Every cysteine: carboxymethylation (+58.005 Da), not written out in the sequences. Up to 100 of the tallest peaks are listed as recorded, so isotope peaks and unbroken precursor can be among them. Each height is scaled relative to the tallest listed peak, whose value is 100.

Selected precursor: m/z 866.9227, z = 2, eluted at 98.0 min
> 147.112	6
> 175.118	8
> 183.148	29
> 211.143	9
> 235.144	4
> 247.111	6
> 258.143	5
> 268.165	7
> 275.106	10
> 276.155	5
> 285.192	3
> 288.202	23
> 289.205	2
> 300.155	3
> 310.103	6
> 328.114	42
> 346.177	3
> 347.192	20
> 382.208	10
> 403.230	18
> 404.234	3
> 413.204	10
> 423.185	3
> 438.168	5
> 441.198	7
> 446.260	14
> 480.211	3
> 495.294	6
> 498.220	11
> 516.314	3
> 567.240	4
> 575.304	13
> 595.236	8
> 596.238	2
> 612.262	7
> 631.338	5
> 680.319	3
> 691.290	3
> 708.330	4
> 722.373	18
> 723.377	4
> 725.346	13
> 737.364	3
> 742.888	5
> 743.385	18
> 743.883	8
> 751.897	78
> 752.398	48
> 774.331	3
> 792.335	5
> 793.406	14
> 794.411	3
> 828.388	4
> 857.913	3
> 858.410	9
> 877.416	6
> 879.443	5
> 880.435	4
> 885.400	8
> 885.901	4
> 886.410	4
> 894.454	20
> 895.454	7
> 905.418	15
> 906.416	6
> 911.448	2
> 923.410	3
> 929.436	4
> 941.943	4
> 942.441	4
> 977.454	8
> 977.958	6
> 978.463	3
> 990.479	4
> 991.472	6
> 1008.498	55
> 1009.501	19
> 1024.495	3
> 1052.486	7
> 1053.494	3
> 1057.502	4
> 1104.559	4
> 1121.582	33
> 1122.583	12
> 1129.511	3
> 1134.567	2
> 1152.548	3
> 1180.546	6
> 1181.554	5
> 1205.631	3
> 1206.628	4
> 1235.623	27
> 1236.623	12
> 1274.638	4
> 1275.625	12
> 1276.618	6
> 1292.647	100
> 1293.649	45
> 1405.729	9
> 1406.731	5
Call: DDPIGNLNTAFEVAEK, 99%
Modifications: none; Mass error: -0.4 ppm; Matched intensity: 77%; Bond coverage: 14 of 15; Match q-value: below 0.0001; Residues whose order the peaks leave open: none
What each peak is:
147.112 y1
276.155 y2
347.192 y3
446.260 y4
575.304 y5
722.373 y6
793.406 y7
894.454 y8
1008.498 y9
1121.582 y10
1235.623 y11
1292.647 y12
1405.729 y13
751.897 y14 2+
328.114 b3
441.198 b4
498.220 b5
612.262 b6
725.346 b7
258.143 y2-H2O
990.479 y9-H2O
991.472 y9-NH3
1104.559 y10-NH3
1274.638 y12-H2O
1275.625 y12-NH3
742.888 y14-H2O 2+
743.385 y14-NH3 2+
310.103 b3-H2O
423.185 b4-H2O
480.211 b5-H2O
595.236 b6-NH3
923.410 b9-NH3
413.204 a4
857.913 precursor-H2O 2+
858.410 precursor-NH3 2+
183.148 internal PI-CO
211.143 internal PI
268.165 internal PIG
300.155 internal EVA
382.208 internal PIGN
495.294 internal PIGNL
596.238 b6-NH3 isotope
723.377 y6 isotope
743.883 y14-NH3 2+ isotope
752.398 y14 2+ isotope
794.411 y7 isotope
895.454 y8 isotope
1009.501 y9 isotope
1122.583 y10 isotope
1236.623 y11 isotope
1276.618 y12-NH3 isotope
1293.649 y12 isotope
1406.731 y13 isotope

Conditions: Sample origin: Sus scrofa. Conditions of this sample: material: vocal fold; treatment: decellularized. Digested with trypsin. For these measurements the instrument was Orbitrap Fusion.